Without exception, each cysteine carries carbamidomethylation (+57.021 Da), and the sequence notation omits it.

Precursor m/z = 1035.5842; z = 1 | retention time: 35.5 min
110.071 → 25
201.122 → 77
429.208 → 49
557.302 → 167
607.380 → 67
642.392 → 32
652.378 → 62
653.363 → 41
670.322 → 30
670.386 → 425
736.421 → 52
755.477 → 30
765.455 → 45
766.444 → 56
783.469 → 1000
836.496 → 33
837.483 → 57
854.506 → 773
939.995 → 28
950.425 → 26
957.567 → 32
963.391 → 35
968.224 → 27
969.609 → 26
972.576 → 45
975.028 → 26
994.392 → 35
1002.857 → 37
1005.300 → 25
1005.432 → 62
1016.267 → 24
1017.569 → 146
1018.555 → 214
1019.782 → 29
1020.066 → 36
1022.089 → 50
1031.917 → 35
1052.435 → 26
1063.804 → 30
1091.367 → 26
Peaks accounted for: y5 (607.380) | y6 (736.421) | b4 (429.208) | b5 (557.302) | b6 (670.386) | b7 (783.469) | b8 (854.506) | b6-H2O (652.378) | b6-NH3 (653.363) | b7-H2O (765.455) | b7-NH3 (766.444) | b8-H2O (836.496) | b8-NH3 (837.483) | a6 (642.392) | a7 (755.477) | precursor-H2O (1017.569) | precursor-NH3 (1018.555)
Top hit: NGKEKLIAY
Probability correct: 0.99
Mods: none
Molecular formula: C47H78N12O14
Calculated monoisotopic mass: 1034.5760 Da
Bond coverage: 6 of 8
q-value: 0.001
Order taken from the database: N1-K3

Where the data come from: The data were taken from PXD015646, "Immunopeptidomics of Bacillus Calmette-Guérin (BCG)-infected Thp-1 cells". Peptides analyzed as is, no protease digest. MS instrument: Orbitrap Fusion Lumos.